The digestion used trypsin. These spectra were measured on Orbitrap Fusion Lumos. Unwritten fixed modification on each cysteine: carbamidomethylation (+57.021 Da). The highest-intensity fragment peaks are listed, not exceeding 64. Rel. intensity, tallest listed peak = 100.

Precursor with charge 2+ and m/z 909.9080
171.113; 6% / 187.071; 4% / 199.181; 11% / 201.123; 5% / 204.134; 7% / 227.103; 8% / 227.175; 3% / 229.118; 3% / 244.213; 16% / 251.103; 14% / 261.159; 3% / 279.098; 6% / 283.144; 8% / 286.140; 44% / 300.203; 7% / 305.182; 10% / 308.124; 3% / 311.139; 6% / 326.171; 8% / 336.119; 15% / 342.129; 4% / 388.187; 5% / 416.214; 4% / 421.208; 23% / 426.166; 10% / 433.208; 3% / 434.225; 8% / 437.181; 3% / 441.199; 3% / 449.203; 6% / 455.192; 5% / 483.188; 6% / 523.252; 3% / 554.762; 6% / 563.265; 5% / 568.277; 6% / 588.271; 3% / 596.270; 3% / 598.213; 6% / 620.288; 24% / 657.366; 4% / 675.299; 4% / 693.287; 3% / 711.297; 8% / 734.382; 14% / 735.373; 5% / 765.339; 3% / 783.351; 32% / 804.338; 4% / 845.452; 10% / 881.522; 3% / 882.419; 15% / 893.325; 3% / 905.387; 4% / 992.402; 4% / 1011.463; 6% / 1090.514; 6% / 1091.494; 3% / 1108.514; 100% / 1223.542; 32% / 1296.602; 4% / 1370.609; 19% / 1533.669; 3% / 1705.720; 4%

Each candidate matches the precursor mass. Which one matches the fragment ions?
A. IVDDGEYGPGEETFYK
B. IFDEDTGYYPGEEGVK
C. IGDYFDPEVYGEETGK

Which one? C, IGDYFDPEVYGEETGK.

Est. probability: 0.99
Annotation:
  171.11 b2
  187.07 GE internal
  201.12 EV-CO internal
  204.13 y2
  227.10 PE internal
  229.12 EV internal
  251.10 DY-CO internal
  279.10 DY internal
  283.14 YF-CO internal
  286.14 b3
  305.18 y3
  311.14 YF internal
  326.17 PEV internal
  336.12 GDY internal
  342.13 DPE internal
  416.21 y4-H2O
  421.21 a4
  426.17 DYF internal
  434.23 y4
  441.20 DPEV internal
  449.20 b4
  483.19 GDYF internal
  554.76 y10(2+)
  563.27 y5
  568.28 a5
  596.27 b5
  620.29 y6
  675.30 PEVYGE internal
  693.29 b6-H2O
  711.30 b6
  765.34 y7-H2O
  783.35 y7
  882.42 y8
  1011.46 y9
  1090.51 y10-H2O
  1091.49 y10-NH3
  1108.51 y10
  1223.54 y11
  1370.61 y12
  1533.67 y13
  1705.72 y15